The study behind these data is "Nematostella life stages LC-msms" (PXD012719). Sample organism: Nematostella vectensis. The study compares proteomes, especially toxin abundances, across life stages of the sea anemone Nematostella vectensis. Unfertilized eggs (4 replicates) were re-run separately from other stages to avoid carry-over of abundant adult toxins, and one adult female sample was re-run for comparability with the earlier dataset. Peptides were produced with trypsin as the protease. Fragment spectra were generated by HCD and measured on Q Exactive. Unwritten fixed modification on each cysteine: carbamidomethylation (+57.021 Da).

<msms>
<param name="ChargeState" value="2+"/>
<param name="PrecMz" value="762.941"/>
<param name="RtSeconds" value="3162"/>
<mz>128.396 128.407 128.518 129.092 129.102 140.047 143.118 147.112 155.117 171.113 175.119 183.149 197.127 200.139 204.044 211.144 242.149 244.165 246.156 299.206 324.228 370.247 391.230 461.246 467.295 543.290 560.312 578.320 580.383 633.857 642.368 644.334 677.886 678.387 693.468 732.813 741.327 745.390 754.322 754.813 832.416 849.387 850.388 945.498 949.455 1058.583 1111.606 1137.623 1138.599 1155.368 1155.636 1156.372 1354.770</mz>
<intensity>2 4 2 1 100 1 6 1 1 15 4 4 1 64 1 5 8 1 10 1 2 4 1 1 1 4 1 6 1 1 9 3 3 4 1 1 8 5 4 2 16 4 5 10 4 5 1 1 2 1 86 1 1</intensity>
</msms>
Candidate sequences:
1) AVAKPLLSTTPAEAR	0.99
PTMs: none | Calculated mass: 1523.8671 Da | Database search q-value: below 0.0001 | Species: Nematostella vectensis
Fragment matches: a(2) = 143.118 | b(2) = 171.113 | y(1) = 175.119 | internal-PL-28 = 183.149 | internal-AK = 200.139 | internal-PL = 211.144 | b(3) = 242.149 | y(2) = 246.156 | internal-VAK = 299.206 | internal-PLL = 324.228 | b(4) = 370.247 | b(5) = 467.295 | y(5) = 543.290 | y(11)^2 = 578.320 | b(6) = 580.383 | y(12)-17^2 = 633.857 | y(12)^2 = 642.368 | y(6) = 644.334 | y(13)^2 = 677.886 | y(13)^2 13C = 678.387 | b(7) = 693.468 | y(7) = 745.390 | y(8) = 832.416 | y(9) = 945.498 | y(10) = 1058.583 | y(11)-18 = 1137.623 | y(11)-17 = 1138.599 | y(11) = 1155.636 | y(13) = 1354.770